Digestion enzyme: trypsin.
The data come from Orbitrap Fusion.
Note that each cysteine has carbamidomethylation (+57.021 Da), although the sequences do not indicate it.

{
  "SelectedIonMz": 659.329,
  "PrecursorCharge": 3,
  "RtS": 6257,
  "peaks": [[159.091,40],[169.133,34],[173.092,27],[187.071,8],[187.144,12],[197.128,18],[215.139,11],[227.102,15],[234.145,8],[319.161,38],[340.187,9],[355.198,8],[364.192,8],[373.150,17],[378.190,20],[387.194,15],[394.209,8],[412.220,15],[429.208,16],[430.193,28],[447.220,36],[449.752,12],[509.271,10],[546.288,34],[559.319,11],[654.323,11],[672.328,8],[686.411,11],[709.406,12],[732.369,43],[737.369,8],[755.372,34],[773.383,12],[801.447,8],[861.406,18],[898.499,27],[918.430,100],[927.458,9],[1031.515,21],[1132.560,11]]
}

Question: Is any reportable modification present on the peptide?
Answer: Modifications to report: none.

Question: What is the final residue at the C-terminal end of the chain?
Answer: K, that is, lysine.

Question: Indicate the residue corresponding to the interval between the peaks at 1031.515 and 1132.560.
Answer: The gap equals 101.045 and corresponds to threonine (T), which has a residue mass of 101.048.

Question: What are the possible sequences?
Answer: TAPVGTGPYTLGEWVQGDK (0.99)

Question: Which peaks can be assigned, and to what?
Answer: y3 at 319.161 | y4 at 447.220 | y5 at 546.288 | y6 at 732.369 | y7 at 861.406 | y8 at 918.430 | y9 at 1031.515 | y10 at 1132.560 | b2 at 173.092 | y4-H2O at 429.208 | y4-NH3 at 430.193 | b6-H2O at 509.271 | b10-H2O at 927.458 | internal-PV-CO at 169.133 | internal-GE at 187.071 | internal-TL-CO at 187.144 | internal-PV at 197.128 | internal-TL at 215.139 | internal-PVGT at 355.198 | internal-GEW at 373.150 | internal-PVGTG at 412.220 | W immonium at 159.091